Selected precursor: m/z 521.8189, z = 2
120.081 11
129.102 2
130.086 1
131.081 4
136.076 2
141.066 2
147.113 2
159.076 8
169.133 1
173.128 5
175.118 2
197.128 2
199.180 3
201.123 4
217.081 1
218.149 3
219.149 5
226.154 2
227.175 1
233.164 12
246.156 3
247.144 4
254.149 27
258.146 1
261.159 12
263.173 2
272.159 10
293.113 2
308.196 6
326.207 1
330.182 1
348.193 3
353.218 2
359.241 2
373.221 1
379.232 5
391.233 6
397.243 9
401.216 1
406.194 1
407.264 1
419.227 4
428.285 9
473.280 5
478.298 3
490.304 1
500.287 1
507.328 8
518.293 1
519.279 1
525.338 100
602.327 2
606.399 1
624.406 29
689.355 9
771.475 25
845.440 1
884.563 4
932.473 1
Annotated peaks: y1 147.113 | y2 218.149 | y4 428.285 | y5 525.338 | y5++ 263.173 | y6 624.406 | y7 771.475 | y8 884.563 | b2 159.076 | b3 272.159 | b4 419.227 | b5 518.293 | y1-H2O 129.102 | y1-NH3 130.086 | y2-NH3 201.123 | b2-H2O 141.066 | b3-H2O 254.149 | b4-H2O 401.216 | b5-H2O 500.287 | a2 131.081 | a4 391.233 | a5 490.304 | internal VP-CO 169.133 | internal VP 197.128 | internal FV-CO 219.149 | internal LF-CO 233.164 | internal FV 247.144 | internal LF 261.159 | internal PPL 308.196 | internal SLF-H2O 330.182 | internal SLF 348.193 | internal PPLA 379.232 | internal VPPL 407.264 | imm. F 120.081
Shortlist:
* ASLFVPPLAK (99%)
Modifications: none
Share of listed intensity explained: 81%
Bonds covered: 7 of 9
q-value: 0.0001
Protein: Uncharacterized protein (AXG93_1838s1170, A0A176WFB2)
Protein positions: 435-444
Stretches of unproven order: A1-S2, P7-L8

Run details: Sample source (organism): Marchantia polymorpha. Digestion of the proteins employed trypsin. Spectra were recorded on Q Exactive Plus using HCD fragmentation.